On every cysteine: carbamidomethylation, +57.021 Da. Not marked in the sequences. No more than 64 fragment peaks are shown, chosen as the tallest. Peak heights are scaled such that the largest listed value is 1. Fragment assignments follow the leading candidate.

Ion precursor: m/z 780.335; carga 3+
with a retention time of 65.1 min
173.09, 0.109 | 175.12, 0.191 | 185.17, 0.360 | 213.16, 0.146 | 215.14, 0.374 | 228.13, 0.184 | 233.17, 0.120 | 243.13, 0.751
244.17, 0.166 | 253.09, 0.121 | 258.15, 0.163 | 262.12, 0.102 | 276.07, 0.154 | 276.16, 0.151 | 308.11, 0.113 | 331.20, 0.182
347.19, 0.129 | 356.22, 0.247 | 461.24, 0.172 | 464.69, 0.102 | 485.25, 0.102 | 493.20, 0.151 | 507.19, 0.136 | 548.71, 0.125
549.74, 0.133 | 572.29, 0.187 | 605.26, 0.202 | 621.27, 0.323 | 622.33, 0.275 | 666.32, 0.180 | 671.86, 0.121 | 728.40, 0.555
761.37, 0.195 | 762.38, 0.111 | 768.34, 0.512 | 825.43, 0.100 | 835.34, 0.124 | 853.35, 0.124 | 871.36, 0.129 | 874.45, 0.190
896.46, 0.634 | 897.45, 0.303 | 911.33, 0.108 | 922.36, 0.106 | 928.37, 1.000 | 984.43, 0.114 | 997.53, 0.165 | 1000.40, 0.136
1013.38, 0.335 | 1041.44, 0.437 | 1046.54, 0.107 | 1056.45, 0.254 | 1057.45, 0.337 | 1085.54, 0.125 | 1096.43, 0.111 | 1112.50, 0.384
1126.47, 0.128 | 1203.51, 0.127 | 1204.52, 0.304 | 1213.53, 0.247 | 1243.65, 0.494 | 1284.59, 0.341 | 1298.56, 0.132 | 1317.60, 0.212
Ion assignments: y7 928.37, y6 768.34, y8 1041.44, y9 1112.50, b8 1013.38, y5 621.27, y17^2+ 1056.45, y10 1213.53, b10-H2O^2+ 605.26, b2 228.13, y4 461.24, y2-H2O 258.15, y2 276.16, b8^2+ 507.19, b11 1298.56, y3 347.19, b9 1126.47, b7 853.35, b7-H2O 835.34, y7-NH3 911.33, y7^2+ 464.69
Putative peptide: INM(ox)PHEDCITALCFCNAEK
How sure: 99%
Mods: oxidation on M3 | Elemental formula: C96H151N27O33S4 | Calculated monoisotopic mass: 2337.9850 Da | Bond coverage: 12 of 18 | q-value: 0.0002 | From protein: WD repeat-containing protein 75 (WDR75, Q8IWA0) | Location: 437-455 | Organism: Homo sapiens | Observed mass: 2337.983 Da
Probable second peptide in the scan: DHFGLEGDEESTM(ox)LEDSVSPK (3+), giving y2 244.17, b2 253.09, y3 331.20, y7 761.37, b8 871.36, y8 874.45, b9 1000.40

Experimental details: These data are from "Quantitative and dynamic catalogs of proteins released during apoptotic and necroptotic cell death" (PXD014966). Taxon: Homo sapiens. Recorded for this sample: time: 7 h; method: label-free. Proteins were proteolysed with trypsin. How were the ions fragmented? By HCD.